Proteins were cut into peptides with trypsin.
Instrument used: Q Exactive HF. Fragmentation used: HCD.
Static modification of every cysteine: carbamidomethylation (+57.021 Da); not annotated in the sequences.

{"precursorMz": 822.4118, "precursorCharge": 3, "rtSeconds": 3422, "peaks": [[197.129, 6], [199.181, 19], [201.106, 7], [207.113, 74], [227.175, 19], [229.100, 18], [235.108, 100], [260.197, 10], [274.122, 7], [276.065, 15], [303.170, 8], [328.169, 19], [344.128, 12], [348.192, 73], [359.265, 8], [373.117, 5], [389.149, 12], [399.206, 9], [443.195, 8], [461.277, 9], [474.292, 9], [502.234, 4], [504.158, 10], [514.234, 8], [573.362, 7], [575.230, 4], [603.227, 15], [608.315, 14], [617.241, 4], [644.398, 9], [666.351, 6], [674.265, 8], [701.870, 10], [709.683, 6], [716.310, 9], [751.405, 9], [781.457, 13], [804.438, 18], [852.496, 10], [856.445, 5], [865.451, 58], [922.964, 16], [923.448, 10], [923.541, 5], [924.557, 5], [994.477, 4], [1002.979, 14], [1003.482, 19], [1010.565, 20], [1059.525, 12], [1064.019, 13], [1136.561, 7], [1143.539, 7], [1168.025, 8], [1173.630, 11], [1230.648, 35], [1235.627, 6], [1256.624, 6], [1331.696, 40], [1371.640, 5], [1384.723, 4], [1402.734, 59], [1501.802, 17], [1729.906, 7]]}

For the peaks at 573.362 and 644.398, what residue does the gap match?
Between the peaks lies a gap of 71.036, matching alanine (A), for which the residue mass is 71.037.

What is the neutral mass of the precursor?
Neutral mass = 3 × (m/z − 1.00728) = 2464.214 Da.

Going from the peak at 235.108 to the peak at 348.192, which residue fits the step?
They sit 113.084 apart, and that matches leucine or isoleucine (L/I) (residue mass 113.084).

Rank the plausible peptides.
* SFILCDPMVATGYSAAHAVDVLK [99%]

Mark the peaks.
int. IL-CO 199.181; int. PM-CO 201.106; a2 207.113; int. IL 227.175; int. PM 229.100; b2 235.108; y2 260.197; int. LC 274.122; int. CD 276.065; int. PMV 328.169; int. DPM 344.128; b3 348.192; y3 359.265; int. CDP 373.117; int. LCD 389.149; int. PMVA 399.206; int. DPMV 443.195; b4 461.277; y4 474.292; int. ILCD 502.234; int. CDPM 504.158; y5 573.362; y6 644.398; y13 2+ 666.351; y14 2+ 701.870; y15 2+ 751.405; y7 781.457; y8 852.496; y17-H2O 2+ 856.445; y17 2+ 865.451; y18 2+ 922.964; y19 2+ 1002.979; y19 2+ isotope 1003.482; y10 1010.565; y20 2+ 1059.525; y11 1173.630; y12 1230.648; y13 1331.696; y14-H2O 1384.723; y14 1402.734; y15 1501.802; y17 1729.906

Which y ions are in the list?
y2, y3, y4, y5, y6, y7, y8, y10, y11, y12, y13, y14, y15, y17, y18, y19 and y20.